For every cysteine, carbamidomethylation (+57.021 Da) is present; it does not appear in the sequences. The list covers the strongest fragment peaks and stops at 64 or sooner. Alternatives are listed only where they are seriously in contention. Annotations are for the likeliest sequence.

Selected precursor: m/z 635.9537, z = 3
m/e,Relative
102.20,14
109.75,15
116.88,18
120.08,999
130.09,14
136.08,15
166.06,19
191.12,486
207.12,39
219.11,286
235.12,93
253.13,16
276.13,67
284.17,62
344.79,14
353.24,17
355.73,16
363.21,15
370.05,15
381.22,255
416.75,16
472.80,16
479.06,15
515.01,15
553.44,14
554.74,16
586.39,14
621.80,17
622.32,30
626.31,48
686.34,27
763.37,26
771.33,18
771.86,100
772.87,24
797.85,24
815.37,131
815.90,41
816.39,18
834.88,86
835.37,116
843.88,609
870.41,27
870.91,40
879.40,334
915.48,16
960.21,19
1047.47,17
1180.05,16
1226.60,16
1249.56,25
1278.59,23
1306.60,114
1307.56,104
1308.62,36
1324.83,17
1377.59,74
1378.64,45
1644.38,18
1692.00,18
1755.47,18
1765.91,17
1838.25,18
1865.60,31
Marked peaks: 284.17 y2+ +HK; 381.22 y3+ +P; 191.12 y3++; 621.80 y10++; 771.86 y13++ +GNE; 815.37 y14++ +S; 843.88 y15++ +G; 879.40 y16++ +A; 219.11 b2+ +FA; 276.13 b3+ +G; 130.09 y1-NH3+; 363.21 y3-H2O+; 834.88 y15-H2O++; 835.37 y15-NH3++; 207.12 internal-PH-CO; 235.12 internal-PH; 120.08 imm F; 136.08 imm Y
Suggested sequence: FAGSGNEENRNNAYPHK selected as M+1 - 0.90
Mods: none | Monoisotopic mass: 1903.8561 Da | Cleavages seen: 7 of 16 | Source protein: NHL repeat-containing protein 2 (NHLRC2, Q8NBF2) | Residues: 390-406 | Residues the ladder does not order: G5-E7, E8-Y14, H16-K17

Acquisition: Source organism: Homo sapiens. Digestion was done with trypsin. Fragment ions were generated by HCD.